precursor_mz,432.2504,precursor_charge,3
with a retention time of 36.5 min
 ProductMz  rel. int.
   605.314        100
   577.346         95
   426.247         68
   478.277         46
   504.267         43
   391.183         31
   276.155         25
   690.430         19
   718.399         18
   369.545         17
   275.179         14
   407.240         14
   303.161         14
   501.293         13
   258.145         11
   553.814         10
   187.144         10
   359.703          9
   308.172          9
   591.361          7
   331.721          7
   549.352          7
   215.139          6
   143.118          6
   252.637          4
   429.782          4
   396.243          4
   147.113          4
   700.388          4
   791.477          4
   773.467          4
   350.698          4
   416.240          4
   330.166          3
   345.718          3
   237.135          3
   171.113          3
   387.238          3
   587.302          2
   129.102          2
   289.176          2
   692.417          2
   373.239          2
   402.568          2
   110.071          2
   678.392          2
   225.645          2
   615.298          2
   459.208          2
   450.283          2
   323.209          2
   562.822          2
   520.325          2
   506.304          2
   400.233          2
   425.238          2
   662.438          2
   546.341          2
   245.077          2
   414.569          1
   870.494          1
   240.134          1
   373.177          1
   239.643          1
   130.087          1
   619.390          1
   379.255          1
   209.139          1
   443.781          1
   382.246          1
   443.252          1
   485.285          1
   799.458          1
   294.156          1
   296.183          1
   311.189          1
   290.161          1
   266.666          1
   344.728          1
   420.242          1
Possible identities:
  AVHVAVLTIDEK: near certain, 99%
Mods: none
Elemental formula: C58H99N15O18
Monoisotopic mass: 1293.7293 Da
Intensity explained: 88%
Stretches of unproven order: A1-V2
Assignments: 110.071: imm(H); 129.102: y1-H2O; 130.087: y1-NH3; 143.118: a2; 147.113: y1; 171.113: b2; 187.144: internal LT-CO; 209.139: internal VH-CO; 215.139: internal LT; 237.135: internal VH; 239.643: b5++; 245.077: internal DE; 252.637: y4++; 258.145: y2-H2O; 276.155: y2; 289.176: b6++; 290.161: b3-H2O; 294.156: y5-H2O++; 303.161: y5++; 308.172: b3; 330.166: internal TID; 345.718: b7++; 350.698: y6-H2O++; 359.703: y6++; 387.238: b8-H2O++; 391.183: y3; 396.243: b8++; 400.233: y7-H2O++; 407.240: b4; 426.247: precursor-H2O+++; 443.252: internal LTID; 443.781: b9-H2O++; 450.283: a5; 459.208: internal TIDE; 478.277: b5; 485.285: y9-H2O++; 501.293: b10-H2O++; 504.267: y4; 549.352: a6; 553.814: y10-H2O++; 562.822: y10++; 577.346: b6; 587.302: y5-H2O; 605.314: y5; 662.438: a7; 690.430: b7; 700.388: y6-H2O; 718.399: y6; 773.467: b8-H2O; 791.477: b8; 799.458: y7-H2O; 870.494: y8-H2O

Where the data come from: Experimental condition: run type: standard. Which fragmentation method? HCD. Source: synthetic peptides.